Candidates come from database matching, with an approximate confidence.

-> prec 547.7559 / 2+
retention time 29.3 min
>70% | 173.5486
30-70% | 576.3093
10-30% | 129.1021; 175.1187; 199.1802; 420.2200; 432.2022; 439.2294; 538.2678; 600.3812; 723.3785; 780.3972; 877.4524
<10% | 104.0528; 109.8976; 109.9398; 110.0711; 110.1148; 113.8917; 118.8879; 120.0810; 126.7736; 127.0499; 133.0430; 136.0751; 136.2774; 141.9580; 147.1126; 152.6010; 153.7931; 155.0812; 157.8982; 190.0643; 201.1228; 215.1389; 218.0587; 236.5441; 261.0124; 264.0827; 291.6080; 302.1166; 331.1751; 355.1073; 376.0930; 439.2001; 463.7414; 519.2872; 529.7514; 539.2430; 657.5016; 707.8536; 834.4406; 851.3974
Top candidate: C[Carbamidomethyl]GPGFGVASSR
Match confidence: 99%
Modified residues: carbamidomethylation on C1
Elemental formula: C45H71N15O15S
Error: -0.2 ppm
Matched intensity: 33%
Cleavages seen: 7 of 10
Protein: Tumor necrosis factor receptor superfamily member 1B (Tnfrsf1b, P25119)
Protein's organism: Mus musculus
Residues the ladder does not order: C1-G2, A8-S10
Peak annotations: y6 = 576.31, y9++ = 439.23, y9 = 877.45, y8 = 780.40, y4 = 420.22, y1 = 175.12, y7 = 723.38, b2 = 218.06, precursor-NH3++ = 539.24, a2 = 190.06, a1 = 133.04, y3-H2O = 331.18, immonium F = 120.08, y5 = 519.29

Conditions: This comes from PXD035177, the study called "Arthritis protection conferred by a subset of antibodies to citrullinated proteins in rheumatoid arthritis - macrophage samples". Species: Mus musculus. Experimental condition: material: macrophage protein extract; treatment: LPS stimulation overnight; dose: 500 ng/ml LPS; extract: immunoprecipitation with biotinylated monoclonal antibody. Peptides were produced with trypsin as the protease. The instrument was Orbitrap Fusion Lumos, and the fragmentation method was HCD.